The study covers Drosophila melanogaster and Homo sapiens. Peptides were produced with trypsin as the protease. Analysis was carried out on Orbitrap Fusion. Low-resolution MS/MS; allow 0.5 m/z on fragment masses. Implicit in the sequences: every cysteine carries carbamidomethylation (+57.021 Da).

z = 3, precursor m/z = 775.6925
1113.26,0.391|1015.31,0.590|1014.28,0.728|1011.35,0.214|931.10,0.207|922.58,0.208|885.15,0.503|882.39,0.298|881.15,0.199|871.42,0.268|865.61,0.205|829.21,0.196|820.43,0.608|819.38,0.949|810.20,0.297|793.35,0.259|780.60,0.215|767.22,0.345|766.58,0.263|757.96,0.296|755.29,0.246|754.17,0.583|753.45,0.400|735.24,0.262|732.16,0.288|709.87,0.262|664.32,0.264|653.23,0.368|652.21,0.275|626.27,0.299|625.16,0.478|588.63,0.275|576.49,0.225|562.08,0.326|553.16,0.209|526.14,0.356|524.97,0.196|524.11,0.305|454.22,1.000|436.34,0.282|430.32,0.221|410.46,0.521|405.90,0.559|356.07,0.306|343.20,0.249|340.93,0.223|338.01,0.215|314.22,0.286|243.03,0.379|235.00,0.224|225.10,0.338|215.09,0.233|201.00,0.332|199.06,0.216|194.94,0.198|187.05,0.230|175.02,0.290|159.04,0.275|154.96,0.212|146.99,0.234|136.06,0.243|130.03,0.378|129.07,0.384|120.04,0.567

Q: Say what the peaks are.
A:
175.02	y1
338.01	y2
524.11	y3
653.23	y4
754.17	y5
885.15	y6
1014.28	y7
1113.26	y8
709.87	y11(2+)
340.93	b3
526.14	b5
625.16	b6
810.20	b8
194.94	b2-18
735.24	b7-18
562.08	b11-18(2+)
120.04	immonium F
136.06	immonium Y
159.04	immonium W
755.29	y5+i
1015.31	y7+i

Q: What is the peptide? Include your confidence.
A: DPQANVQGPFSAVEMTEWYR, 0.99